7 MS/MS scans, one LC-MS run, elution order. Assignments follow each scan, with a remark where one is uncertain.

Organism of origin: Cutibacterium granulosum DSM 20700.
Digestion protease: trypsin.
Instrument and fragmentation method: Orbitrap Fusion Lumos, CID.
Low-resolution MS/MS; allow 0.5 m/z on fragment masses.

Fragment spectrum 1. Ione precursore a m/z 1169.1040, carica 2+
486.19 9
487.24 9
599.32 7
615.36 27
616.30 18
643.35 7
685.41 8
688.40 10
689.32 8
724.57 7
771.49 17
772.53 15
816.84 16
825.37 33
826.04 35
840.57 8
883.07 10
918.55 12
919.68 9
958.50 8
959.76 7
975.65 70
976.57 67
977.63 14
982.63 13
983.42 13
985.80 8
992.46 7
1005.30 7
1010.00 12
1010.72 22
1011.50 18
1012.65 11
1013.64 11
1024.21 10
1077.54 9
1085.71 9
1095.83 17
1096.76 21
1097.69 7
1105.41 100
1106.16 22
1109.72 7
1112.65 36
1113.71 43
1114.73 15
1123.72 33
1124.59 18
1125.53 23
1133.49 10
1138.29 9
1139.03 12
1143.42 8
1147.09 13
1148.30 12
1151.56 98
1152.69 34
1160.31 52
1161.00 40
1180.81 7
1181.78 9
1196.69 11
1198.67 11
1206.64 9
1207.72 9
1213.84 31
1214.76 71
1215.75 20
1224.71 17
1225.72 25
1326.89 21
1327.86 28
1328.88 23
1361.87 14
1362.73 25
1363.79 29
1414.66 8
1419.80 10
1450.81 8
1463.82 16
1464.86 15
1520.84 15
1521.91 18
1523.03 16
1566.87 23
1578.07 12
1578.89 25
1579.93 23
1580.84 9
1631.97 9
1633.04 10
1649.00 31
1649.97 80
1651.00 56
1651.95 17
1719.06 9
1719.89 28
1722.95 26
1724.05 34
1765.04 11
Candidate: AIGMSLDAGGHLTHGFRPN(deam)ISGK 85%
Intensity explained: 35%
Bonds covered: 10 of 22
Source protein: Serine hydroxymethyltransferase (glyA, U1FBK2)
Position in protein: 167-189
Peak annotations: {"772.53": "y7", "1113.71": "y10", "1214.76": "y11", "1327.86": "y12", "1464.86": "y13", "1521.91": "y14", "1578.89": "y15", "1649.97": "y16", "825.37": "y16++", "1765.04": "y17", "883.07": "y17++", "688.40": "b7", "1010.72": "b11", "1123.72": "b12", "1224.71": "b13", "1361.87": "b14", "959.76": "y9-NH3", "1631.97": "y16-H2O", "992.46": "b11-H2O", "1206.64": "b13-H2O", "982.63": "a11", "1196.69": "y11-H2O or a13", "1160.31": "precursor-H2O++", "1114.73": "y10 13C", "1124.59": "b12 13C", "1207.72": "b13-H2O 13C", "1215.75": "y11 13C", "1328.88": "y12 13C", "1523.03": "y14 13C", "1579.93": "y15 13C", "1651.00": "y16 13C"}

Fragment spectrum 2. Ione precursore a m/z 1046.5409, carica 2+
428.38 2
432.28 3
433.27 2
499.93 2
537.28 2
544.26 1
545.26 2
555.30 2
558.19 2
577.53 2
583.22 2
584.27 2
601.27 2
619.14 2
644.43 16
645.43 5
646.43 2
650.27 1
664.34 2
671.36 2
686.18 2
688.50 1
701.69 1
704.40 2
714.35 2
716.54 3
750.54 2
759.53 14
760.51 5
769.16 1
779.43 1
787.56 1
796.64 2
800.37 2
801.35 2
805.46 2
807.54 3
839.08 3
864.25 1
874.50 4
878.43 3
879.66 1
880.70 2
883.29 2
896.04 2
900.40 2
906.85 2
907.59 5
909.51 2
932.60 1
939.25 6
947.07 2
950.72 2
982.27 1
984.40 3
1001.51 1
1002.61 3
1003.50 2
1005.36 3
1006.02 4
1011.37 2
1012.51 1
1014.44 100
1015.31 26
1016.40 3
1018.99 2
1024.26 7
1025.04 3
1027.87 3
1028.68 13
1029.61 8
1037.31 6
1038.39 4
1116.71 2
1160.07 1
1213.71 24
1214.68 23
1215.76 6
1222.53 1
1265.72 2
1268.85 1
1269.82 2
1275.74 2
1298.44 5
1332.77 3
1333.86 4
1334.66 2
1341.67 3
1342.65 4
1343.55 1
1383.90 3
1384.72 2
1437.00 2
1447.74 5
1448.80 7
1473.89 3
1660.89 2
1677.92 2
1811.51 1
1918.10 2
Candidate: TISIGM(ox)MKPN(deam)KDDVIAWR 55%; alternatively TISIGM(ox)MKPNKDDVIAWR picked at isotope +1 30%
A deamidated peptide is hard to tell from a heavier isotope of the unmodified one.
Peak annotations under the best match: {"432.28": "y3", "545.26": "y4", "644.43": "y5", "759.53": "y6", "874.50": "y7", "1002.61": "y8", "1342.65": "y11", "1473.89": "y12", "750.54": "b7", "878.43": "b8", "1333.86": "b12", "1448.80": "b13", "1918.10": "b17", "601.27": "b6-H2O", "645.43": "y5 13C", "760.51": "y6 13C", "1343.55": "y11 13C"}

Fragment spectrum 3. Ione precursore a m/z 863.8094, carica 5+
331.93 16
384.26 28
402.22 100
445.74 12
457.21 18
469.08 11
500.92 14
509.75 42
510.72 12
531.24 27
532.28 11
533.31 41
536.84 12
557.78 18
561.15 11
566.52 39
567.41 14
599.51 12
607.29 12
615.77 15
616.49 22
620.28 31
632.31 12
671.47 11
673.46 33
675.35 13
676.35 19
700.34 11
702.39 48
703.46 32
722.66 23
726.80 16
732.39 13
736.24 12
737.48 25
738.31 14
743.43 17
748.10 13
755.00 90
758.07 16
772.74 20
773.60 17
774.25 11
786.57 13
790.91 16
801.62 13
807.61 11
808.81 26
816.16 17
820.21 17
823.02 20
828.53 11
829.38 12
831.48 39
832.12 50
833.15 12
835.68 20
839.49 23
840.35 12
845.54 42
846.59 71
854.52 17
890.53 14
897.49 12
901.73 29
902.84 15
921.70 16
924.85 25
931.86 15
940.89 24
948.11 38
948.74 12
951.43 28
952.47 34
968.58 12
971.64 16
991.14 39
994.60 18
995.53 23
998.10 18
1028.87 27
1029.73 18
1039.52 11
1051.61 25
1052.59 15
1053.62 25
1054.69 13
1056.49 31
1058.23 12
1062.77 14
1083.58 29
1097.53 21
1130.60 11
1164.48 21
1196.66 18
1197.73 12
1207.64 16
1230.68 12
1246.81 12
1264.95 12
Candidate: GSTHQLHEQLVDGAASTFDKYQVSVTC(cam)SAIDEHGNPTGEK picked at isotope +1 90%; alternatively GSTHQLHEQLVDGAASTFDKYQVSVTC(cam)SAIDEHGN(deam)PTGEK 5%
A deamidated peptide is hard to tell from a heavier isotope of the unmodified one.
Intensity explained: 21%
Bonds covered: 14 of 39
Peak annotations under the best match: {"531.24": "y5", "702.39": "y7", "839.49": "y8", "968.58": "y9", "1083.58": "y10", "1196.66": "y11", "948.11": "y26+++", "890.53": "b8", "509.75": "b9++", "566.52": "b10++", "1230.68": "b11", "673.46": "b12++", "737.48": "b14++", "998.10": "b19++", "1207.64": "b22++", "743.43": "b7-H2O", "532.28": "y5 13C", "840.35": "y8 13C", "1197.73": "y11 13C"}

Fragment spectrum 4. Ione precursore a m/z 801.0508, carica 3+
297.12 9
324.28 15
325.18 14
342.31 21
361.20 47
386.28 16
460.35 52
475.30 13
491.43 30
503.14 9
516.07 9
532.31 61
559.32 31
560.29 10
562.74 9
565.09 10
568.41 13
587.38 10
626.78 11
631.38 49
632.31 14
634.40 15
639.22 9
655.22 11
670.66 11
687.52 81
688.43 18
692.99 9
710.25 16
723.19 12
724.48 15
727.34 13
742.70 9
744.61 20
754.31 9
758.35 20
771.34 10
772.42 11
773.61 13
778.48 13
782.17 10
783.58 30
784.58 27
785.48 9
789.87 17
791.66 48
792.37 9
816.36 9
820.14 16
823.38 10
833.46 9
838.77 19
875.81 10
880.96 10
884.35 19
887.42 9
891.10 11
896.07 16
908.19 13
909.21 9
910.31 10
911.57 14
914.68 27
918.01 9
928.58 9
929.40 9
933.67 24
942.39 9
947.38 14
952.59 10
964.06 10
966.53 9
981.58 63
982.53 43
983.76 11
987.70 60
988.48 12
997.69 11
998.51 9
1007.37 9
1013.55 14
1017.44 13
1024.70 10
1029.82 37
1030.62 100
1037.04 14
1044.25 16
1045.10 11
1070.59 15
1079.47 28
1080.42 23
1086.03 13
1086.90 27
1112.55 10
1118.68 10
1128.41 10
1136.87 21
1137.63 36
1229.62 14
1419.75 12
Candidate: KNVPEWFEGGQM(ox)PLHMQMPK picked at isotope +1 99%
Intensity explained: 18%
Bonds covered: 7 of 19
Source protein: Large ribosomal subunit protein uL15 (rplO, U1GDN6)
Position in protein: 43-62
Peak annotations: {"634.40": "y5", "771.34": "y6", "981.58": "y8", "491.43": "y8++", "1029.82": "y17++", "1136.87": "y19++", "342.31": "b3", "568.41": "b5", "516.07": "b8++", "1419.75": "b12", "324.28": "b3-H2O", "1013.55": "b17++ or b8-NH3", "1079.47": "y18++ or b18++", "982.53": "y8 13C"}

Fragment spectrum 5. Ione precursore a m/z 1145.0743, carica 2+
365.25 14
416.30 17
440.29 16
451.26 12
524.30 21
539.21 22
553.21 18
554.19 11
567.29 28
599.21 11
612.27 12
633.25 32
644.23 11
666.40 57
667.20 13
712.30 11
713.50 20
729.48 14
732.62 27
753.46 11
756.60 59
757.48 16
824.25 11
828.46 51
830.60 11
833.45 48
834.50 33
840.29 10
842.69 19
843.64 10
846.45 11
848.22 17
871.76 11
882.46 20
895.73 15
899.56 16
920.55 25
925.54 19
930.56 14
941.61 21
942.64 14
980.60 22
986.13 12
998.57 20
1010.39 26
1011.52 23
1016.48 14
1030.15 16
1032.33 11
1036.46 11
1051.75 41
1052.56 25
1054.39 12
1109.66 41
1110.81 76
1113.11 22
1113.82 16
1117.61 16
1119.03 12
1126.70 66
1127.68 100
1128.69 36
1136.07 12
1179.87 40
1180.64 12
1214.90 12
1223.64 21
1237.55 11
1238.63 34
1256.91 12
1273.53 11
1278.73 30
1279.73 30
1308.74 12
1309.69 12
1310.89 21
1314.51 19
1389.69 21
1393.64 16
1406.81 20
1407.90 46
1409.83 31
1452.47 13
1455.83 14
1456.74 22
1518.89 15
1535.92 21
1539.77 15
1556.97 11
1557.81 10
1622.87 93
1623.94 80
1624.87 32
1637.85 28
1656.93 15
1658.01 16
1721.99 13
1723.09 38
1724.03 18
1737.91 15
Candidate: AMVQHVSEQVQAFTVTDELR picked at isotope +1 90%; alternatively AMVQHVSEQ(deam)VQAFTVTDELR 5%
A deamidated peptide is hard to tell from a heavier isotope of the unmodified one.
Intensity explained: 38%
Bonds covered: 11 of 19
Peak annotations under the best match: {"633.25": "y5", "732.62": "y6", "833.45": "y7", "980.60": "y8", "1051.75": "y9", "1179.87": "y10", "1278.73": "y11", "1406.81": "y12", "1535.92": "y13", "1622.87": "y14", "1721.99": "y15", "567.29": "b5", "666.40": "b6", "753.46": "b7", "882.46": "b8", "1010.39": "b9", "1109.66": "b10", "1237.55": "b11", "1308.74": "b12", "1455.83": "b13", "1556.97": "b14", "828.46": "b15++", "1539.77": "b14-NH3", "1637.85": "b15-H2O", "667.20": "b6 13C", "834.50": "y7 13C", "1052.56": "y9 13C", "1309.69": "b12 13C", "1557.81": "b14 13C", "1623.94": "y14 13C"}

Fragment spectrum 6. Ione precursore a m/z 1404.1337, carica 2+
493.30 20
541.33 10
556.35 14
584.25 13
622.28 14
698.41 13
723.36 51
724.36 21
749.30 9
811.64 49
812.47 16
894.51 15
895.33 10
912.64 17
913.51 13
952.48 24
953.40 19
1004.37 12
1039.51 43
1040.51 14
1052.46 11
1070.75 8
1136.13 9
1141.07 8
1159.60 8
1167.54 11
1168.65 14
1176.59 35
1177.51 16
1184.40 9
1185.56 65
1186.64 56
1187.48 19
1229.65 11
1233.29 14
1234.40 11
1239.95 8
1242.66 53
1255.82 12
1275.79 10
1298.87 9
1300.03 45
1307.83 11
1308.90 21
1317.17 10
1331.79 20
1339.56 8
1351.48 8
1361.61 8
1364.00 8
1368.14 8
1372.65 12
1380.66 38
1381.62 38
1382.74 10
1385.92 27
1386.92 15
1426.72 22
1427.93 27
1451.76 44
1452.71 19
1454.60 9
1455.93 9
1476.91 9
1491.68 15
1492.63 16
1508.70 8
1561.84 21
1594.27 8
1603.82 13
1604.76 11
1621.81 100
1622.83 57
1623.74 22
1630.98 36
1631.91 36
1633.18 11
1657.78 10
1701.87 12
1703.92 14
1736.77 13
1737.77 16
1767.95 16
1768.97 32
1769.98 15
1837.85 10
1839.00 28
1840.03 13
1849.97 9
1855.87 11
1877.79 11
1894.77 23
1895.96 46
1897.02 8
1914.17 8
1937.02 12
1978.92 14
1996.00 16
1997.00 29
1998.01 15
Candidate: AHDLFGGLTGTDLQGFHSGGDTEC(cam)WK picked at isotope +1 95%; alternatively AHDLFGGLTGTDLQ(deam)GFHSGGDTEC(cam)WK 5%
A deamidated peptide is hard to tell from a heavier isotope of the unmodified one.
Intensity explained: 55%
Bonds covered: 17 of 25
Peak annotations under the best match: {"493.30": "y3", "622.28": "y4", "723.36": "y5", "952.48": "y8", "1039.51": "y9", "1176.59": "y10", "1380.66": "y12", "1508.70": "y13", "1621.81": "y14", "1736.77": "y15", "1837.85": "y16", "1894.77": "y17", "1996.00": "y18", "1300.03": "y24++", "1368.14": "y25++", "584.25": "b5", "698.41": "b7", "912.64": "b9", "1070.75": "b11", "1185.56": "b12", "1298.87": "b13", "1426.72": "b14", "1630.98": "b16", "1767.95": "b17", "1159.60": "y10-NH3", "1491.68": "y13-NH3", "1603.82": "y14-H2O", "1978.92": "y18-NH3", "894.51": "b9-H2O", "1167.54": "b12-H2O", "556.35": "a5", "811.64": "y14++ or b8", "724.36": "y5 13C", "895.33": "b9-H2O 13C", "913.51": "b9 13C", "1040.51": "y9 13C", "1177.51": "y10 13C", "1186.64": "b12 13C", "1381.62": "y12 13C", "1492.63": "y13-NH3 13C", "1622.83": "y14 13C", "1631.91": "b16 13C", "1737.77": "y15 13C"}

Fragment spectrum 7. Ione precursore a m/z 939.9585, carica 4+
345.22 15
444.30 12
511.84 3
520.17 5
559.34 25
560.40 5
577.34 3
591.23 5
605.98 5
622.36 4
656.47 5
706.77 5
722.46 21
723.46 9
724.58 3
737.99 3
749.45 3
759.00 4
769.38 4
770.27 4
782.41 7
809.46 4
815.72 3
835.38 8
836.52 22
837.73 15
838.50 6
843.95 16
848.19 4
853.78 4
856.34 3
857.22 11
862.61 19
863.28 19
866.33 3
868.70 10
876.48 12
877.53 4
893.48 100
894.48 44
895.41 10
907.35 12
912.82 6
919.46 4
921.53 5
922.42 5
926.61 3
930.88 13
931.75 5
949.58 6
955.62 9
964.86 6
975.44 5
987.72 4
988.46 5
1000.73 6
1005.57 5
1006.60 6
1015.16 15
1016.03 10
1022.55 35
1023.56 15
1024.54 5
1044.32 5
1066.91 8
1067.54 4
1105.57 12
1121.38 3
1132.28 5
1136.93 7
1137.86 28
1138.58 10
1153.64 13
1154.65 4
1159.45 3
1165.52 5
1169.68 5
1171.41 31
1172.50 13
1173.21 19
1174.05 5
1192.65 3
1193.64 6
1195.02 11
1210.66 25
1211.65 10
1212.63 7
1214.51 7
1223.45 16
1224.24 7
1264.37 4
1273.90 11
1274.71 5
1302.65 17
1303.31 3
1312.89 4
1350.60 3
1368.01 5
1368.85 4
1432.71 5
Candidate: TLDEYFPNKVHQQIVSEPFATTGMEGNYDVVAR picked at isotope +1 75%; alternatively TLDEYFPN(deam)KVHQQIVSEPFATTGMEGNYDVVAR 15%
A deamidated peptide is hard to tell from a heavier isotope of the unmodified one.
Peak annotations under the best match: {"345.22": "y3", "444.30": "y4", "559.34": "y5", "722.46": "y6", "836.52": "y7", "893.48": "y8", "1022.55": "y9", "1153.64": "y10", "1210.66": "y11", "622.36": "b5", "769.38": "b6", "907.35": "b15++", "1015.16": "b17++", "1223.45": "b21++", "1273.90": "b22++", "868.70": "b23+++", "1195.02": "b32+++", "876.48": "y8-NH3", "560.40": "y5 13C", "723.46": "y6 13C", "877.53": "y8-NH3 13C", "894.48": "y8 13C", "1023.56": "y9 13C", "1154.65": "y10 13C", "1211.65": "y11 13C"}